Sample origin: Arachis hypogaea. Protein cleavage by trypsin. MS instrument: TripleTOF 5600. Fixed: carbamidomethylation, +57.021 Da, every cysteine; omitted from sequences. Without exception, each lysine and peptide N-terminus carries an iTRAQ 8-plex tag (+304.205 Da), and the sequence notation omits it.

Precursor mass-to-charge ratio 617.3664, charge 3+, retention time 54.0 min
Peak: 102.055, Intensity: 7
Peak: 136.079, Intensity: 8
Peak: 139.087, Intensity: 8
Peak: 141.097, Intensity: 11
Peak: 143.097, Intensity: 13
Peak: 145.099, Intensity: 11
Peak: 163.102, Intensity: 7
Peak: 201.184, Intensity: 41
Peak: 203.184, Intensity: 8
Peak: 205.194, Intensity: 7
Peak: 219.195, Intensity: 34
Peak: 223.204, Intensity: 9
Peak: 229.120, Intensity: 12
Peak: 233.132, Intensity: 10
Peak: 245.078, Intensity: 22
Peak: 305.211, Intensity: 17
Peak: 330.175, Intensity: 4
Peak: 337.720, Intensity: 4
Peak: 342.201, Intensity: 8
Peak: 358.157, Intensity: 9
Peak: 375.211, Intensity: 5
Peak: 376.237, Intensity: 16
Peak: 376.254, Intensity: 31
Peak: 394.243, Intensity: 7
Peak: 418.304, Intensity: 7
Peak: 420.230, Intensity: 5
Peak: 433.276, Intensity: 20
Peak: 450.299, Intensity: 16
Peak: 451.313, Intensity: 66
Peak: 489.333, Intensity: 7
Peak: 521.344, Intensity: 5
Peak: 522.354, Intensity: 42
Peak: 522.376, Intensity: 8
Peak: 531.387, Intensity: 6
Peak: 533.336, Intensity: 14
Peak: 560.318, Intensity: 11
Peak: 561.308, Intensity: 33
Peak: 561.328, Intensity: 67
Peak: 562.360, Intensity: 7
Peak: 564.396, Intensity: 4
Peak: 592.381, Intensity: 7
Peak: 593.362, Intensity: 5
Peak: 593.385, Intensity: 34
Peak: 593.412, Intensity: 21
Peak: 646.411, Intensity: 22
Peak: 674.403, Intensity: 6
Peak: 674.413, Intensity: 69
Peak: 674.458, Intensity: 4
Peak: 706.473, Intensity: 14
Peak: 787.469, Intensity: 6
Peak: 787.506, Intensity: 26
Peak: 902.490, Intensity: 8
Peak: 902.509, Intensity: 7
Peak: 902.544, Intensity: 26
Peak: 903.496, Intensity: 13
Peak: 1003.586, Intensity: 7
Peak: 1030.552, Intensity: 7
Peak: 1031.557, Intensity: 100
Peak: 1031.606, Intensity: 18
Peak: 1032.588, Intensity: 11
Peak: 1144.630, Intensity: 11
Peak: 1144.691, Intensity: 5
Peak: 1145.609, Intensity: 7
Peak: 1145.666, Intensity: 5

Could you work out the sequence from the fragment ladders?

Converting the precursor at m/z 617.3664 (3+) to neutral mass gives 1849.077 Da.

y series from the C-terminal end, starting value H2O + H+ (19.018):
y1 451.313: +432.295 = K(+304.21)
y2 522.354: +71.041 = A
y3 593.385: +71.031 = A
y4 706.473: +113.088 = L/I
What is left from the last y ion to MH+: 1143.61 = an open gap

We read the b series from the N-terminus, starting from a proton (1.007):
b1 376.254: +375.247 = A with the terminal +304.21
b2 433.276: +57.022 = G
b3 561.328: +128.052 = Q
b4 674.413: +113.085 = L/I
b5 787.506: +113.093 = L/I
b7 1031.557: +244.051 = a gap consistent with D + E
b8 1144.630: +113.073 = L/I

What the steps support is AGQLL(244.051 Da)LLAAK; they leave the rest open. L stands for leucine or isoleucine, which have the same mass.

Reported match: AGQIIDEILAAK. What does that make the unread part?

Gap 244.051 -> DE (244.070)
Total: 1849.113 Da calculated, 1849.077 Da from the precursor.

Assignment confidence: confident
Matched peaks: 1031.557 (b7), 674.413 (b4), 561.328 (b3), 451.313 (y1), 522.354 (y2), 593.385 (y3), 376.254 (b1), 787.506 (b5), 433.276 (b2), 305.211 (tag ion), 533.336 (a3), 706.473 (y4), 229.120 (int(ID)), 1144.630 (b8), 358.157 (int(IDE)), 342.201 (int(IID)), 102.055 (imm E), 902.509 (b6)